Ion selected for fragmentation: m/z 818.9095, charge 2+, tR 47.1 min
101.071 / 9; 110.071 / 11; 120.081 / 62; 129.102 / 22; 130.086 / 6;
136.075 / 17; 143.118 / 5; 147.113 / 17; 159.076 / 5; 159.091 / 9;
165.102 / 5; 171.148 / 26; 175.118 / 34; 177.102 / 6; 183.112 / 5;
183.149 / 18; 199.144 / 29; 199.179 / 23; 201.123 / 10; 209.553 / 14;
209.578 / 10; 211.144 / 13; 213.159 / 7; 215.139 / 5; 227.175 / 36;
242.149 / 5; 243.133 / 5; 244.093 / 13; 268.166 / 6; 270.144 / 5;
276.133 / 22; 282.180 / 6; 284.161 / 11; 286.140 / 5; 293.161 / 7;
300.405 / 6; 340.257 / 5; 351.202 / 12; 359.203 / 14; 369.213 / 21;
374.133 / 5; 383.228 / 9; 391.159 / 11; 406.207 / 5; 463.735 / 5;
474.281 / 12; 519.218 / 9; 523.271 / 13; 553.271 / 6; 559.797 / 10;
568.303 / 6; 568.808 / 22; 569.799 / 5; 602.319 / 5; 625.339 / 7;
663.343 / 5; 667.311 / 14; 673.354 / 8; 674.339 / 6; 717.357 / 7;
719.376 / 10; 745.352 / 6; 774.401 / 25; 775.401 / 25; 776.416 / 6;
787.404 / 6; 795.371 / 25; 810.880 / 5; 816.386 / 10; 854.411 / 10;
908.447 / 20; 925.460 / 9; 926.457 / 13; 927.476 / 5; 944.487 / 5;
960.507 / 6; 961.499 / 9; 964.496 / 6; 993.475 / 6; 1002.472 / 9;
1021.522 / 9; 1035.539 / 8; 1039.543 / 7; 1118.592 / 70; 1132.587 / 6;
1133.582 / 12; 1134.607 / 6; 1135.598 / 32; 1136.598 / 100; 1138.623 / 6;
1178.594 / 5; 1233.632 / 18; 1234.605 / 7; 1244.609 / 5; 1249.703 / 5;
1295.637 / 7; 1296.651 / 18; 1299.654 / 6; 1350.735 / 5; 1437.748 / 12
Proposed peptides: {"AGFQDPIIQNFGSSR": "almost certain"}
Formula: C72H109N21O23; Calculated monoisotopic mass: 1635.8005 Da; Precursor mass error: +2.4 ppm; Share of listed intensity explained: 23%; Backbone bonds with an ion: 8 of 14; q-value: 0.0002; Residues the ladder does not order: A1-F3, Q4-D5, P6-I7, G12-S14
Assignments:
  101.071 a2
  120.081 F immonium
  175.118 y1
  276.133 b3
  391.159 internal FQD
  406.207 y4
  519.218 b5
  553.271 y5
  559.797 y10 2+
  667.311 y6
  795.371 y7
  908.447 y8
  1118.592 y10

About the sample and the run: The digest was prepared with trypsin. Instrument | Q Exactive HF.